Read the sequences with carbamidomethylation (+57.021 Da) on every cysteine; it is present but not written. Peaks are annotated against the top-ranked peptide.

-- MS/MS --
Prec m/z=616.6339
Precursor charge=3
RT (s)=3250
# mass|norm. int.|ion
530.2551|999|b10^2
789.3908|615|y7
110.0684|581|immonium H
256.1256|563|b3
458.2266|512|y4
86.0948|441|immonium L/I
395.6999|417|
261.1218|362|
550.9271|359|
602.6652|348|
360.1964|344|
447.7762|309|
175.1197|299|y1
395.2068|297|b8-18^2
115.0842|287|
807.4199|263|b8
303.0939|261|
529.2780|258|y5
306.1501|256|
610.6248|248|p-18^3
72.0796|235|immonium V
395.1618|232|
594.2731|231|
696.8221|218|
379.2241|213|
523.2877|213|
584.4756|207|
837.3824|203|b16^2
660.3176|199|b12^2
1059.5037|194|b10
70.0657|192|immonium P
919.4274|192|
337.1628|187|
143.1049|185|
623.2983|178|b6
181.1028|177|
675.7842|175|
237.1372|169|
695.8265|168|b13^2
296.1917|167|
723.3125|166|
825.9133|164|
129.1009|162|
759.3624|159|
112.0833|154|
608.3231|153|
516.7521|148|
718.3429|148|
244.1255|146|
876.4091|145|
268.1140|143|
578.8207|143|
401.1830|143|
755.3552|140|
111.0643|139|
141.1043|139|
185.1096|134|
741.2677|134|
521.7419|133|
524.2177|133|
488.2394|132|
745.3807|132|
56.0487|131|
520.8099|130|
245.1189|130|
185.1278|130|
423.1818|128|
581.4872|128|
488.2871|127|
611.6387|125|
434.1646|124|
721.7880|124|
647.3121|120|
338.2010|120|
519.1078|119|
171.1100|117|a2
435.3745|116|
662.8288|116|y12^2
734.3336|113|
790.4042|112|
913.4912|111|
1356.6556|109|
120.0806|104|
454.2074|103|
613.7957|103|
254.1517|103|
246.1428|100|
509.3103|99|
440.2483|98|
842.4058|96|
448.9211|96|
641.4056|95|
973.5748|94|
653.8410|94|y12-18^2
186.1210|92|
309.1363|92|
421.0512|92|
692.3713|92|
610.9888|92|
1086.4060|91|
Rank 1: [+27.9949]-GLGMHVIAHDPYAPADR, 0.80; else something else, 0.20

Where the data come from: Organism of origin: Morus alba. Morus alba cell suspension cultures were elicited with methyl-beta-cyclodextrin plus methyl jasmonate to study stilbene biosynthesis. Elicited and control cultures were sampled over a time course, and label-free proteomics was run at 24, 48 and 72 hours alongside RNA-seq used to reannotate the genome. Sample details: material: suspension culture cells; extract: total protein, phenol extraction, tryptic digest. Digestion protease: trypsin. Peptides were fragmented with CID and the spectra were recorded on 6550 iFunnel Q-TOF LC/MS.